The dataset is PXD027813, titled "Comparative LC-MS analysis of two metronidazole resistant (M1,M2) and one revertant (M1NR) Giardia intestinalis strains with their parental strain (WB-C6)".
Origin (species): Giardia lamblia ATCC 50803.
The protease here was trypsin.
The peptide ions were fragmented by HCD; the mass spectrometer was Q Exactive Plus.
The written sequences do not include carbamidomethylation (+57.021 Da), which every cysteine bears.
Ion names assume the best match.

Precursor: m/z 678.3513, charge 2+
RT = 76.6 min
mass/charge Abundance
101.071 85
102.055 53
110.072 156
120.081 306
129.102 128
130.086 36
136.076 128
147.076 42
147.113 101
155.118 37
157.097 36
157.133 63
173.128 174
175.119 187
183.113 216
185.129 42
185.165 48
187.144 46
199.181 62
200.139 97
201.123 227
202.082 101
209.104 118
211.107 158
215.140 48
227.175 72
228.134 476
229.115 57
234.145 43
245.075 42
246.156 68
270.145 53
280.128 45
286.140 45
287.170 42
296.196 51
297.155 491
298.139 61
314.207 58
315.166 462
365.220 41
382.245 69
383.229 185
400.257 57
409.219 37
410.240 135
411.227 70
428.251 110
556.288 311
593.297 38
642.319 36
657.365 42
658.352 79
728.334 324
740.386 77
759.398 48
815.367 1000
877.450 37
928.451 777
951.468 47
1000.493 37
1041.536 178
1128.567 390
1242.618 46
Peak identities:
immonium F 120.081
immonium Y 136.076
internal-SL-CO 173.128
y1 175.119
internal-SL-H2O 183.113
internal-LL-CO 199.181
a2 200.139
internal-SL 201.123
internal-NS 202.082
b2-NH3 211.107
internal-LL 227.175
b2 228.134
y2 246.156
a3 287.170
internal-SLL-H2O 296.196
b3-H2O 297.155
b3-NH3 298.139
internal-SLL 314.207
b3 315.166
a4 400.257
y3 409.219
b4-H2O 410.240
b4-NH3 411.227
b4 428.251
y4 556.288
y6 728.334
y7 815.367
y8 928.451
y9 1041.536
y10 1128.567
y11 1242.618
Possible sequences:
- LNSLLSGDFYAR, firm, 99%
Modifications: none
Molecular formula: C61H94N16O19
Mass error: -0.0 ppm
Intensity explained: 77%
Bonds covered: 10 of 11
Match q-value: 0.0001
From protein: Uncharacterized protein (GL50803_0016507, A8BA49)
Position in protein: 205-216
Taxon: Giardia intestinalis
Residues whose order the peaks leave open: G7-D8